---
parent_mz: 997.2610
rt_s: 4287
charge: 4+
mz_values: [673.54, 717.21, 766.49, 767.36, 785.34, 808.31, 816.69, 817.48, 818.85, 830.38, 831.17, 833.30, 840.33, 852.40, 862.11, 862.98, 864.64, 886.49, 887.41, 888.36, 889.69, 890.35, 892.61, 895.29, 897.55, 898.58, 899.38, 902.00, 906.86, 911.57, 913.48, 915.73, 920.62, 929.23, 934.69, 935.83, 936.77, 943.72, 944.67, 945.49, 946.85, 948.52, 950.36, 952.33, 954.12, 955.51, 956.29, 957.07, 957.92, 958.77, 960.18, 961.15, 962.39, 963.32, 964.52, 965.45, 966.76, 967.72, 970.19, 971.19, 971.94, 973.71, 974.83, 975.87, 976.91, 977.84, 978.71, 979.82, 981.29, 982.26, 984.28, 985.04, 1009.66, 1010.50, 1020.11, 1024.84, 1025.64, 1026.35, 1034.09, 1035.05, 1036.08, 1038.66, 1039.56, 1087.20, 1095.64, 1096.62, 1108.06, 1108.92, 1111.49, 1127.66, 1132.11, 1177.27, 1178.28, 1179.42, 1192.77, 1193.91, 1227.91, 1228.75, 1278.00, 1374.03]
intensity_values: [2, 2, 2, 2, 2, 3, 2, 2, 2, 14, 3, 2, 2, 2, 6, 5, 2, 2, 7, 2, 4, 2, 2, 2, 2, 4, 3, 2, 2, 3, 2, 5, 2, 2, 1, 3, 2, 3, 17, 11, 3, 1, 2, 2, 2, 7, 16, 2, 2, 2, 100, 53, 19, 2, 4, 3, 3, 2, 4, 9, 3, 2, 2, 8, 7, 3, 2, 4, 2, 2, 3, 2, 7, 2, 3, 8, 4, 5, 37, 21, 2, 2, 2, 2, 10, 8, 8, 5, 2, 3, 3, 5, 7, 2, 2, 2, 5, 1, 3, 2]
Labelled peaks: {"960.18": "y19^2", "1095.64": "y22^2 +DGV", "971.19": "y28^3", "956.29": "b16^2", "1034.09": "b18^2 +GV"}
Match: FVPREEGPYEVEVTYDGVPVPGSPFPLEAVAPTKPSK isolated at M+1 (confidence 40%)
Neutral mass: 3985.015 Da (M+1 peak)

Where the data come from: Enzyme: trypsin. Peptide fragmentation: CID. Low-resolution MS/MS; allow 0.5 m/z on fragment masses.